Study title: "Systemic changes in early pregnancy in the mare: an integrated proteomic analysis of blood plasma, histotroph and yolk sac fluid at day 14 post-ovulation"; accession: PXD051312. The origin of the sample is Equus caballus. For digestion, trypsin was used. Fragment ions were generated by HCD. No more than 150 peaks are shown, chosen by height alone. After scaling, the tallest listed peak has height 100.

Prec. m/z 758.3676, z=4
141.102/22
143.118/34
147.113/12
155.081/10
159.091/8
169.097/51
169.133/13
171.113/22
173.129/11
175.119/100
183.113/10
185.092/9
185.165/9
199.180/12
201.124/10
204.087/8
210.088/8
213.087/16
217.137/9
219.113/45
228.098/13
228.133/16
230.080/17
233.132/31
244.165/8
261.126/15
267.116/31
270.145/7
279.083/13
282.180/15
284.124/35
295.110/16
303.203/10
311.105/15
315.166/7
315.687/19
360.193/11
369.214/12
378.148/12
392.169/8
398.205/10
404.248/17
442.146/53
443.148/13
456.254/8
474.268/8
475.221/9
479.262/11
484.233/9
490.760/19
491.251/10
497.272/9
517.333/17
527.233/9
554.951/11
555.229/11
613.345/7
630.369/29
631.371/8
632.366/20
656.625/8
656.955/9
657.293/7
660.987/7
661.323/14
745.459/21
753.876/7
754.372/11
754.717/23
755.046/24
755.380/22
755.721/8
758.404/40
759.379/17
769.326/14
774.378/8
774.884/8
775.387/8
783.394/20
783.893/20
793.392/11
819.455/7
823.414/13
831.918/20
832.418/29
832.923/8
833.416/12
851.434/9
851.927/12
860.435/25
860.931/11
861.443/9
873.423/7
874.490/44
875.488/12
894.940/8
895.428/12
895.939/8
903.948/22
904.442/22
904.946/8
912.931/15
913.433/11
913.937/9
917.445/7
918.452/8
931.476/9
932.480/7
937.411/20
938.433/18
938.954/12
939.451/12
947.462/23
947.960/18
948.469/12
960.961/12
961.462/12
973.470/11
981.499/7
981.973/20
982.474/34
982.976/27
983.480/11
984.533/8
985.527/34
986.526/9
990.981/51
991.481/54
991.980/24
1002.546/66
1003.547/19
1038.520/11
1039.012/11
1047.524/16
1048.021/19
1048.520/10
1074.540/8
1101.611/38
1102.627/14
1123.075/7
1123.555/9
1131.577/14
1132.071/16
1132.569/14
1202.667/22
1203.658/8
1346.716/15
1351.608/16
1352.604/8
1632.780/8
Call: YMM(ox)IVDPAISSSGPPGSYRPYDEGLRR (toss-up, 60%) / YM(ox)MIVDPAISSSGPPGSYRPYDEGLRR (toss-up, 40%)
From protein: Lysosomal alpha-glucosidase (GAA, F6W5W1); Organism: Equus caballus; Measured neutral mass: 3029.441 Da
Assigned peaks for the leading candidate: 175.119: y(1), 267.116: a(2), 282.180: internal PAI, 284.124: internal DPA, 295.110: b(2), 315.687: y(5)^2, 360.193: internal M(ox)IV, 369.214: internal PAIS, 378.148: b(3)-CH4SO, 392.169: internal MM(ox)I, 442.146: b(3), 443.148: b(3) iso1, 456.254: internal EGLR, 475.221: internal M(ox)IVD, 527.233: a(4), 554.951: y(14)^3, 555.229: b(4), 613.345: y(5)-NH3, 630.369: y(5), 631.371: y(5) iso1, 660.987: y(18)^3, 661.323: y(18)^3 iso1, 754.717: y(21)^3, 755.046: y(21)^3 iso1, 755.380: y(21)^3 iso2, 755.721: y(21)^3 iso3, 769.326: b(6), 783.394: y(13)^2, 783.893: y(13)^2 iso1, 823.414: y(14)-NH3^2, 831.918: y(14)^2, 832.418: y(14)^2 iso1, 832.923: y(14)^2 iso2, 851.434: y(15)-H2O^2, 851.927: y(15)-NH3^2, 860.435: y(15)^2, 860.931: y(15)^2 iso1, 873.423: b(8)-CH4SO, 894.940: y(16)-H2O^2, 895.428: y(16)-NH3^2, 903.948: y(16)^2, 904.442: y(16)^2 iso1, 904.946: y(16)^2 iso2, 937.411: b(8), 938.954: y(17)-NH3^2, 939.451: y(17)-NH3^2 iso1, 947.462: y(17)^2, 947.960: y(17)^2 iso1, 948.469: y(17)^2 iso2, 981.973: y(18)-H2O^2, 982.474: y(18)-NH3^2, 982.976: y(18)-NH3^2 iso1, 983.480: y(18)-NH3^2 iso2, 990.981: y(18)^2, 991.481: y(18)^2 iso1, 991.980: y(18)^2 iso2, 1038.520: y(19)-H2O^2, 1047.524: y(19)^2, 1048.021: y(19)^2 iso1, 1048.520: y(19)^2 iso2, 1074.540: y(20)-NH3^2, 1131.577: y(21)^2, 1132.071: y(21)^2 iso1, 1132.569: y(21)^2 iso2